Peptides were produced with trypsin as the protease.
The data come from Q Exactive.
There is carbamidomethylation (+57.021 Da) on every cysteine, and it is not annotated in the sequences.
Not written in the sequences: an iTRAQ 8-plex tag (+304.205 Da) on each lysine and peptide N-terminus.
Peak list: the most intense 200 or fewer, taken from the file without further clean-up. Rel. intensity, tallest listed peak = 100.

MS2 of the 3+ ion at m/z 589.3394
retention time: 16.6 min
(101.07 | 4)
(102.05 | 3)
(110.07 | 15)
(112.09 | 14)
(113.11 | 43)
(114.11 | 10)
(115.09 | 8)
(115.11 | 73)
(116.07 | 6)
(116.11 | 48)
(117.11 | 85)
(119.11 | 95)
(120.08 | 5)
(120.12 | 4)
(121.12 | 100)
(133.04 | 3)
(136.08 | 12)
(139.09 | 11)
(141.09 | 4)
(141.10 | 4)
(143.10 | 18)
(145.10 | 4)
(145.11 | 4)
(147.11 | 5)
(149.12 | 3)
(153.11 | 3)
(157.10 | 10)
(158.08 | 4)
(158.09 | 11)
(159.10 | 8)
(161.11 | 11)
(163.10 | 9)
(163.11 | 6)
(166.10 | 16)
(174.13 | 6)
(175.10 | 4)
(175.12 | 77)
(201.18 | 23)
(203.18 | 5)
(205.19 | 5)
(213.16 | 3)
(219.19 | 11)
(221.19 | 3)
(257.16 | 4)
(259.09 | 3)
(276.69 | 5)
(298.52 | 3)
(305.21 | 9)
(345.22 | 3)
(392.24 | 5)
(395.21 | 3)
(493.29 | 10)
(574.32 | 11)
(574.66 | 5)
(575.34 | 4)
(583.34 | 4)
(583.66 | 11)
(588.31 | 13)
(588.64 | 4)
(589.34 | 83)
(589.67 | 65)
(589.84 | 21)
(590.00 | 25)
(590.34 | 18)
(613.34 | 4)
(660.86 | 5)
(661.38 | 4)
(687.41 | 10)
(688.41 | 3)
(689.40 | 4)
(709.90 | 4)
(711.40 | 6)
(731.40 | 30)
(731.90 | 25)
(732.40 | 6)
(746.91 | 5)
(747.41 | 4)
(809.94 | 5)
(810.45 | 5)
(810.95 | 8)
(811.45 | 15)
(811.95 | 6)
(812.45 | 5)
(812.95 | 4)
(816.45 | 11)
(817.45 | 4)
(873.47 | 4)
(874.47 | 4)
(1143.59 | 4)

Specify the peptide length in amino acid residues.
13 residues long.

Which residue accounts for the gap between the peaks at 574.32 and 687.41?
The peaks are 113.09 apart, matching leucine or isoleucine (L/I) with residue mass 113.08.

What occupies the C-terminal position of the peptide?
Arginine, i.e. R.

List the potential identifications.
STITSREIQTAVR
Est. probability: 99%
Runners-up: none close

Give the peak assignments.
175.12 y1 +R; 345.22 y3 +AV; 574.32 y5 +QT; 687.41 y6 +I; 816.45 y7 +E; 392.24 b1 +S; 493.29 b2 +T; 660.86 b9++; 711.40 b10++ +T; 746.91 b11++ +A; 158.09 y1-NH3; 257.16 y2-NH3; 1143.59 y10-NH3; 689.40 b4-H2O; 583.34 precursor-H2O+++; 583.66 precursor-NH3+++; 589.34 precursor+++; 101.07 Q immonium; 102.05 E immonium; 112.09 R-NH3 immonium; 113.11 reporter; 114.11 reporter; 115.11 reporter; 116.11 reporter; 117.11 reporter; 119.11 reporter; 120.12 reporter; 121.12 reporter; 589.67 precursor+++ iso1; 590.00 precursor+++ iso2; 590.34 precursor+++ iso3; 688.41 y6 iso1; 747.41 b11++ iso1; 817.45 y7 iso1

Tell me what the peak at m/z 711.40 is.
Ion b10++ is the peak at m/z 711.40: the first 10 residues (STITSREIQT), charge 2+.